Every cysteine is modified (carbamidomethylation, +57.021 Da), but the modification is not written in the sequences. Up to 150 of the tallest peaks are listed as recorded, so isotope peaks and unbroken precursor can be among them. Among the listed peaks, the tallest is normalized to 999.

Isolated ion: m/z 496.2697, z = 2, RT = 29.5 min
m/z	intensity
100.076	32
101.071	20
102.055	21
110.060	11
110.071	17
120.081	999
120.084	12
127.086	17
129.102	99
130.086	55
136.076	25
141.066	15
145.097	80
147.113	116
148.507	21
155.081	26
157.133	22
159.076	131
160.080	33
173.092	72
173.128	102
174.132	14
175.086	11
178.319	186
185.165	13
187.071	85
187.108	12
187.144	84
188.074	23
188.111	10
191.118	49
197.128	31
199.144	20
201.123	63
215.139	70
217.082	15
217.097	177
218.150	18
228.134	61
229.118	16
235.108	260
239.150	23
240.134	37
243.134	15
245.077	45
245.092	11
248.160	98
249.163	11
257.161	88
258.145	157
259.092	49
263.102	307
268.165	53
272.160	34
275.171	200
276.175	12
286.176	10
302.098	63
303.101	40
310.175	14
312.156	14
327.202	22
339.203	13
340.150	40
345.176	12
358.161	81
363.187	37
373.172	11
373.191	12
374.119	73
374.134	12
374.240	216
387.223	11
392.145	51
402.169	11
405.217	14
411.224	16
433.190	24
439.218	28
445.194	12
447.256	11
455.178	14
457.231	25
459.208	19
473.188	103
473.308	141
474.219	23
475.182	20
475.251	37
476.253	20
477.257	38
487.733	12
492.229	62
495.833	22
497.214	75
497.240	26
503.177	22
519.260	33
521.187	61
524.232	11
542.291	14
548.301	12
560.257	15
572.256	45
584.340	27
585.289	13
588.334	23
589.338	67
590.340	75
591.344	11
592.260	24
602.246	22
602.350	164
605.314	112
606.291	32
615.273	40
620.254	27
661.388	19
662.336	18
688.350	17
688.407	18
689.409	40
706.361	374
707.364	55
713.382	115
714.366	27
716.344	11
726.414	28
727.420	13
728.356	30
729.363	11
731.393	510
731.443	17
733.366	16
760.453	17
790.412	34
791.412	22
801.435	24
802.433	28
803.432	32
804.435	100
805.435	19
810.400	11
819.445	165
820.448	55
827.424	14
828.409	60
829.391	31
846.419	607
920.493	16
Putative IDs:
- ATITLEDTK (99%)
Precursor neutral mass: 990.525 Da
Explained peaks: immonium E 102.055 | y1-H2O 129.102 | y1-NH3 130.086 | a2 145.097 | y1 147.113 | b2-H2O 155.081 | b2 173.092 | y2 248.160 | y2 13C 249.163 | b3-H2O 268.165 | b3 286.176 | y3-H2O 345.176 | y3 363.187 | b4 387.223 | y4-H2O 474.219 | y4 492.229 | y5 605.314 | y6-H2O 688.350 | y6 706.361 | y6 13C 707.364 | y7-H2O 801.435 | y7 819.445 | y7 13C 820.448 | y8 920.493
Likely co-fragmented peptide: FDEEVVQK (2+), giving b2 263.102 | y2 275.171 | y3 374.240 | b3 392.145 | y4 473.308 | b4 521.187 | y5 602.350 | b5 620.254 | y6 731.393 | y7 846.419

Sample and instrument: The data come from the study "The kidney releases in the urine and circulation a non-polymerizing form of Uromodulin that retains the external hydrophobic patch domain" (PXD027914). Experimental condition: organism: Homo sapiens; method: Orbitrap Fusion Lumos, trypsin digest, EThcD. The proteins had been digested by trypsin. Acquired with HCD fragmentation.